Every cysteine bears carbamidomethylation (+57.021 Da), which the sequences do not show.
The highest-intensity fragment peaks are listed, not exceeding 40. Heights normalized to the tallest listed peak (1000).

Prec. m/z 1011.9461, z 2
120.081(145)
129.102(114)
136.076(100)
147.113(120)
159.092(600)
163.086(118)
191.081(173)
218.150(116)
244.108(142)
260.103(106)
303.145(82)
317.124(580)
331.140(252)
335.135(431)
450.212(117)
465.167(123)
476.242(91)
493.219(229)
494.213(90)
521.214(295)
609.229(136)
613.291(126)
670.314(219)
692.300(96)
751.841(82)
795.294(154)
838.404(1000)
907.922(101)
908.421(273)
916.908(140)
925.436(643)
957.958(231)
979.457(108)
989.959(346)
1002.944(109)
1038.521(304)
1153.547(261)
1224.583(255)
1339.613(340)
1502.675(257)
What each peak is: y1 +K 147.113 | y2 +A 218.150 | y5 +HEE 613.291 | y6 +G 670.314 | y8 +PA 838.404 | y9 +S 925.436 | y10 +L 1038.521 | y11 +D 1153.547 | y12 +A 1224.583 | y13 +D 1339.613 | y14 +Y 1502.675 | y14^2+ 751.841 | y17^2+ +SGW 916.908 | b1 +[+43.0058]-F 191.081 | b3 +SG 335.135 | b4 +W 521.214 | y1-H2O 129.102 | b2-H2O 260.103 | b3-H2O 317.124 | a1 163.086 | a4 493.219 | prec-H2O^2+ 1002.944 | internal-GW 244.108 | internal-SGW 331.140 | imm F 120.081 | imm Y 136.076 | imm W 159.092
Suggested sequence: [+43.0058]-FSGWYDADLSPAGHEEAK
Certainty: 0.99
Modified residues: carbamylation on the N-terminus
Theoretical neutral mass: 2021.8755 Da
Mass error: +1.0 ppm
Share of listed intensity explained: 79%
Species: Homo sapiens
Neutral mass: 2021.878 Da
Residues whose order the peaks leave open: S2-G3, P11-A12, H14-E16

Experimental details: The origin of the sample is Homo sapiens. Experimental condition: material: cell line; strain: SNU119. The proteins were cleaved with trypsin. Note that fragmentation was by HCD.